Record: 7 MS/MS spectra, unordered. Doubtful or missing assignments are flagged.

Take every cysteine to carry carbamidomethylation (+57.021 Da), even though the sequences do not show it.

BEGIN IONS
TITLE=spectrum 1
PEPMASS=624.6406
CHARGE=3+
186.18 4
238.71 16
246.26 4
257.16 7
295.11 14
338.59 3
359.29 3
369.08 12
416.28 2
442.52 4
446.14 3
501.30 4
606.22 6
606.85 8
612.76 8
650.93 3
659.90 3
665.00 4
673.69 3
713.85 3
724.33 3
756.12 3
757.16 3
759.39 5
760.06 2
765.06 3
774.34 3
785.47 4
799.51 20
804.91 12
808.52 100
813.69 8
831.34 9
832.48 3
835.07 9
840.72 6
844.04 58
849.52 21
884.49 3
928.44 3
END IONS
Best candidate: NAAPSIGLFGLGT[Phospho]M[Oxidation]SIAR
Confidence: probable
Alternative assignments: NAAPSIGLFGLGTM[Oxidation]S[Phospho]IAR (unlikely)
Elemental formula: C78H131N22O27PS; Error: -0.7 ppm; Bonds covered: 12 of 17
Peak labels (best match):
- b2, 186.18
- y2, 246.26
- b3, 257.16
- y3, 359.29
- y7²⁺, 416.28
- y9²⁺, 501.30
- y12²⁺, 659.90
- b14-H3PO4²⁺, 665.00
- b14²⁺, 713.85
- b8, 724.33
- b16-H3PO4²⁺, 765.06
- y6, 774.34
- y15-H2O²⁺, 799.51
- b16-H2O²⁺, 804.91
- y15²⁺, 808.52
- y7, 831.34
- y7 isotope, 832.48
- y16-H2O²⁺, 835.07
- y16²⁺, 844.04
- b17²⁺, 849.52
- b10, 928.44

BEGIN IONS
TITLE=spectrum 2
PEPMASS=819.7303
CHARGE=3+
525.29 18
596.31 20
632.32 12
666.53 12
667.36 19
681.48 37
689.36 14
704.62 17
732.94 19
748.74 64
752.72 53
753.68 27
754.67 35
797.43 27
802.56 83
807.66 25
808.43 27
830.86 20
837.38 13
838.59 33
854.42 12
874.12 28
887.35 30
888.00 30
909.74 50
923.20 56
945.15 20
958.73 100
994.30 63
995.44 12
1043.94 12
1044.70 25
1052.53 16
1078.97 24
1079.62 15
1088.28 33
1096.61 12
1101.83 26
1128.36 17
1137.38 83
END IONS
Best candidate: LAANTAAALGGANPEQTLAKIS[Phospho]S[Phospho]K
Confidence: possible
Alternative assignments: LAANTAAALGGANPEQT[Phospho]LAKISS[Phospho]K (unlikely); LAANTAAALGGANPEQT[Phospho]LAKIS[Phospho]SK (unlikely)
Peak labels (best match):
- b6-NH3, 525.29
- b7-NH3, 596.31
- b8-NH3, 667.36
- y11²⁺, 681.48
- y12-H3PO4²⁺, 689.36
- b9, 797.43
- y14²⁺, 802.56
- y7-H3PO4, 808.43
- y15²⁺, 830.86
- b10-NH3, 837.38
- y16-H3PO4²⁺, 838.59
- b10, 854.42
- y17-H3PO4²⁺, 874.12
- y16²⁺, 887.35
- y17²⁺, 923.20
- y19-H3PO4²⁺, 945.15
- y18²⁺, 958.73
- y19²⁺, 994.30
- y20²⁺, 1044.70
- y21-H3PO4²⁺, 1052.53
- y22-H3PO4²⁺, 1088.28
- b13, 1096.61
- y21²⁺, 1101.83
- y22²⁺, 1137.38

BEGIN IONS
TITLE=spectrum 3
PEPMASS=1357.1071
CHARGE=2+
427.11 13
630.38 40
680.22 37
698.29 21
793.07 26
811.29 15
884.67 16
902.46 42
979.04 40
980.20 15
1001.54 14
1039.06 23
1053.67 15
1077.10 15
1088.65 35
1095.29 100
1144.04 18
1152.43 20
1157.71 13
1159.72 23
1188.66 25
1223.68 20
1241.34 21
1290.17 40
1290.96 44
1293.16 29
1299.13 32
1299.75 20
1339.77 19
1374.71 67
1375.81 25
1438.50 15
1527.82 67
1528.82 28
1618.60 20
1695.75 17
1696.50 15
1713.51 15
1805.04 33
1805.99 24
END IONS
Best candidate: [Acetyl]-S[Phospho]EADLASLSVEDSQASVGSKPDAEAK
Confidence: likely
Alternative assignments: [Acetyl]-SEADLAS[Phospho]LSVEDSQASVGSKPDAEAK (unlikely)
Peak labels (best match):
- b4-H3PO4, 427.11
- y6, 630.38
- b7-H3PO4, 698.29
- b8-H3PO4, 811.29
- y9, 902.46
- y10, 1001.54
- y11, 1088.65
- y22²⁺ or b10, 1095.29
- y12, 1159.72
- b12, 1339.77
- y14, 1374.71
- y14 isotope, 1375.81
- b15-H3PO4, 1527.82
- b15-H3PO4 isotope, 1528.82
- y16, 1618.60
- b16-NH3, 1695.75
- y18, 1805.04
- y18 isotope, 1805.99

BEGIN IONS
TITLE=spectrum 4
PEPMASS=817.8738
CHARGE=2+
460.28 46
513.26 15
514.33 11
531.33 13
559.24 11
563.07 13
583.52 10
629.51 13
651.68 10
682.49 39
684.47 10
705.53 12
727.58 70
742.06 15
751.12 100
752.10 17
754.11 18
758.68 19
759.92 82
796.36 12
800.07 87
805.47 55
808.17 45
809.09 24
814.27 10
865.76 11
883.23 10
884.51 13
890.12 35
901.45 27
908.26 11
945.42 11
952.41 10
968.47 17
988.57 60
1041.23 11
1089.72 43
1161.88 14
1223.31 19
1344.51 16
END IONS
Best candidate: SS[Phospho]GSFTSSSPAVTAIR
Confidence: possible
Alternative assignments: S[Phospho]SGSFTSSSPAVTAIR (unlikely); SSGS[Phospho]FTSSSPAVTAIR (unlikely)
Peak labels (best match):
- y4, 460.28
- y5, 559.24
- y7, 727.58
- y8, 814.27
- y9-NH3, 884.51
- y9, 901.45
- b9, 908.26
- y10, 988.57
- y11, 1089.72

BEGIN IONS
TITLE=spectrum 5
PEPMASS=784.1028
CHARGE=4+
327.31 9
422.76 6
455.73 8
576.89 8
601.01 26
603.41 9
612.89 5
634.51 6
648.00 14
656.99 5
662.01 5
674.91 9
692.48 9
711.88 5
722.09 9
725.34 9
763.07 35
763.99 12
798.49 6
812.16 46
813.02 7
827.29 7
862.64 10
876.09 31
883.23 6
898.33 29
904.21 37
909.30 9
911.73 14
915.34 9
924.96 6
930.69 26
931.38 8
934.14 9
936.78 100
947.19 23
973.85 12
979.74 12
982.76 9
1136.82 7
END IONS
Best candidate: TPGAPPRS[Phospho]PAGTAAAGAPASS[Phospho]PEPSM[Oxidation]RPGTGR
Confidence: possible
Alternative assignments: TPGAPPRS[Phospho]PAGTAAAGAPAS[Phospho]SPEPSM[Oxidation]RPGTGR (unlikely); TPGAPPRSPAGT[Phospho]AAAGAPASS[Phospho]PEPSM[Oxidation]RPGTGR (unlikely)
Peak labels (best match):
- b4, 327.31
- y11²⁺, 601.01
- b14²⁺, 656.99
- b15²⁺, 692.48
- b16-H2O²⁺, 711.88
- y15-H3PO4²⁺, 763.07
- y16-H3PO4²⁺, 798.49
- y15²⁺, 812.16
- y18-H3PO4²⁺, 862.64
- y17²⁺, 876.09
- y27³⁺, 904.21
- y18²⁺, 911.73
- y28³⁺, 936.78
- y19²⁺, 947.19
- y20²⁺, 982.76

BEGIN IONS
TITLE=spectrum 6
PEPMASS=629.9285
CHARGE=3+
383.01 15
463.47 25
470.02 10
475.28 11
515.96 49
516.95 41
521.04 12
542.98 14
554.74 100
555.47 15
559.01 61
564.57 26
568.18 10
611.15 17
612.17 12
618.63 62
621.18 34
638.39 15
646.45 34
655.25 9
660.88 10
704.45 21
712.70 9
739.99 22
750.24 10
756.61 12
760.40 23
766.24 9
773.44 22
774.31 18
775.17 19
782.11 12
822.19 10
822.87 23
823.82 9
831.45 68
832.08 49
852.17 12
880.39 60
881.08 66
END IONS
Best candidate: GAGGS[Phospho]ASS[Phospho]LDSLAHCLPK
Confidence: likely
Alternative assignments: GAGGS[Phospho]ASSLDS[Phospho]LAHCLPK (unlikely); GAGGS[Phospho]AS[Phospho]SLDSLAHCLPK (unlikely)
Peak labels (best match):
- y8²⁺, 463.47
- y9²⁺, 521.04
- b7, 568.18
- y11²⁺, 660.88
- y12²⁺, 704.45
- y13²⁺, 739.99
- b9-H3PO4, 750.24
- b15²⁺, 766.24
- y16-H3PO4²⁺, 831.45
- y15²⁺, 852.17
- y16²⁺, 880.39

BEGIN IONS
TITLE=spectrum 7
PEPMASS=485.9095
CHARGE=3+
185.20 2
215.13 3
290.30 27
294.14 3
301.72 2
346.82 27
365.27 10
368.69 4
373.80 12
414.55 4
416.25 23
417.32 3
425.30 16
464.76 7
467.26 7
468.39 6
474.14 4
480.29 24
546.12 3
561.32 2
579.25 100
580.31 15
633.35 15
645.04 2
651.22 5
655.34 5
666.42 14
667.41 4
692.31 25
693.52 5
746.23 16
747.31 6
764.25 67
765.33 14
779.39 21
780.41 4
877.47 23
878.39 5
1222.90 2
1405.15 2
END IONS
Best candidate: APSIT[Phospho]TLIVDAM[Oxidation]K
Confidence: possible
Alternative assignments: APS[Phospho]ITTLIVDAM[Oxidation]K (possible)
Peak labels (best match):
- y5²⁺, 290.30
- y2, 294.14
- y6²⁺, 346.82
- y3, 365.27
- b7-H2O²⁺, 373.80
- b10²⁺, 546.12
- y5-H2O, 561.32
- y5, 579.25
- y5 isotope, 580.31
- b6-H2O, 633.35
- b6, 651.22
- b12²⁺, 655.34
- b7-H3PO4, 666.42
- b7-H3PO4 isotope, 667.41
- y6, 692.31
- b7-H2O, 746.23
- b7-H2O isotope, 747.31
- b7, 764.25
- b7 isotope, 765.33
- b8-H3PO4, 779.39
- b8-H3PO4 isotope, 780.41
- b8, 877.47

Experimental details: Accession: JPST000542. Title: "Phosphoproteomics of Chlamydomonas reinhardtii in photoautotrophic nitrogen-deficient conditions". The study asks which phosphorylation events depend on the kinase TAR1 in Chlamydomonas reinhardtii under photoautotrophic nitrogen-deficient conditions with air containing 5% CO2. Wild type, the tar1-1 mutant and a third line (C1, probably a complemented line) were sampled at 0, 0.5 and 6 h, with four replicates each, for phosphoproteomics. Phosphopeptide-enriched digests of Chlamydomonas cells analysed by LC-MS/MS on an LTQ Orbitrap. Digestion enzyme: trypsin. Source instrument: LTQ Orbitrap. Low-resolution MS/MS; allow 0.5 m/z on fragment masses.